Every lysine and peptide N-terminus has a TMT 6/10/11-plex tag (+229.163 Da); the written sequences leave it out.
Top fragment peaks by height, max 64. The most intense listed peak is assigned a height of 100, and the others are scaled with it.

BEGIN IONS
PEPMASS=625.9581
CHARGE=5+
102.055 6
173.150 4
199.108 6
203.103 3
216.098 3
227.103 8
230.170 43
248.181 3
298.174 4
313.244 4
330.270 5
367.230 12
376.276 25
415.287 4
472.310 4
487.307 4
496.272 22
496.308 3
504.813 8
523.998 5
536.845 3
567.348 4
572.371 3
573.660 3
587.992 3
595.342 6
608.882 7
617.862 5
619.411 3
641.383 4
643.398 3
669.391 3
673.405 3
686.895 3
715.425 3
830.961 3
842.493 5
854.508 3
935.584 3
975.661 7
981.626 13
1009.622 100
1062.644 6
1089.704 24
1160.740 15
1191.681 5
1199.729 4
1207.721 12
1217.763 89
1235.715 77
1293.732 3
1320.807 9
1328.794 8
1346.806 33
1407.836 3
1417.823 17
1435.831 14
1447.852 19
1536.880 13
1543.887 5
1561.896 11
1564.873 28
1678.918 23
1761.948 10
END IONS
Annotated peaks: Imm-E = 102.06 | int. PE-CO = 199.11 | int. NT = 216.10 | int. PE = 227.10 | intact tag = 230.17 | b3++ = 298.17 | b1 = 367.23 | y1 = 376.28 | int. GK = 415.29 | int. NK = 472.31 | y2-H2O = 487.31 | b2 = 496.27 | b5-H2O++ = 496.31 | y5-NH3++ = 536.85 | a3 = 567.35 | b3 = 595.34 | int. GKPE = 641.38 | int. EVGK = 643.40 | y9-H2O++ = 715.43 | b11-H2O++ = 830.96 | y4 = 975.66 | a5 = 981.63 | b5 = 1009.62 | y5 = 1089.70 | y6 = 1160.74 | a7 = 1207.72 | y7 = 1217.76 | b7 = 1235.72 | y8-H2O = 1328.79 | y8 = 1346.81 | a9 = 1407.84 | b9-H2O = 1417.82 | b9 = 1435.83 | y9 = 1447.85 | a10 = 1536.88 | y10-H2O = 1543.89 | y10 = 1561.90 | b10 = 1564.87 | b11 = 1678.92 | b12-H2O = 1761.95
Best candidate: HEVGKPEISENTEGANKIEK
Confidence: confident, 99%
Modifications: only the fixed ones
Elemental formula: C125[13C]16H233N31[15N]4O43
Matched intensity: 87%
Bonds covered: 14 of 19
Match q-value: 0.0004
Source protein: LIM domain and actin binding 1 (LIMA1, A0A8C0PHB9)
Location: 170-189
Neutral mass: 3124.754 Da
Order not fixed by the main ion series: G4-K5, P6-E7, I8-S9, K17-E19

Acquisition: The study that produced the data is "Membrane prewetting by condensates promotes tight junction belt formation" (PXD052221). The sample analysed here came from Canis lupus familiaris. Experimental condition: strain: MDCK-II. Proteolytic enzyme: trypsin. Acquisition instrument: Orbitrap Fusion Lumos.